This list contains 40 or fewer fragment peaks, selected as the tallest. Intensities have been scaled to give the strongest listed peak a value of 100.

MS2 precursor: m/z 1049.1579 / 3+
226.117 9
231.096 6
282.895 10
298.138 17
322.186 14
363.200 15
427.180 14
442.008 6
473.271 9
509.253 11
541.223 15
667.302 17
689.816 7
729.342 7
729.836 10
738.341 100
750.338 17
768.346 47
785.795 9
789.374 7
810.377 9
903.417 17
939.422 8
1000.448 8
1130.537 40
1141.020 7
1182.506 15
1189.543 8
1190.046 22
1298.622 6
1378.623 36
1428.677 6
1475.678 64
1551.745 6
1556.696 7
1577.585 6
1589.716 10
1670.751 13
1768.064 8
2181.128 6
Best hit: AHLSEETPPPAPAEENPPVNEEATESSSTK
Match confidence: 90%
PTMs: none; Formula: C132H205N35O54; Backbone bonds with an ion: 13 of 29; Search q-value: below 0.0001; From protein: Ras-responsive element-binding protein 1 (RREB1, A0A671WQ15); Residues: 1546-1575; Protein's organism: Sparus aurata; Neutral mass: 3144.452 Da
Peak annotations: 509.253 (y5+) | 810.377 (y8+) | 939.422 (y9+) | 1182.506 (y11+) | 1378.623 (y13+) | 689.816 (y13++) | 1475.678 (y14+) | 738.341 (y14++) | 1589.716 (y15+) | 1141.020 (y22++) | 1189.543 (y23++) | 322.186 (b3+) | 667.302 (b6+) | 768.346 (b7+) | 1130.537 (b11+) | 1298.622 (b13+) | 1556.696 (b15+) | 1670.751 (b16+) | 729.342 (y14-H2O++) | 750.338 (b7-H2O+) | 231.096 (internal ET) | 298.138 (internal PAE) | 363.200 (internal PPPA) | 427.180 (internal PAEE) | 541.223 (internal PAEEN)

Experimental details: Species sampled: Sparus aurata. The sample: material: skin mucus; treatment: hypoxia. The peptides result from digestion with trypsin. MS/MS acquired on Q Exactive.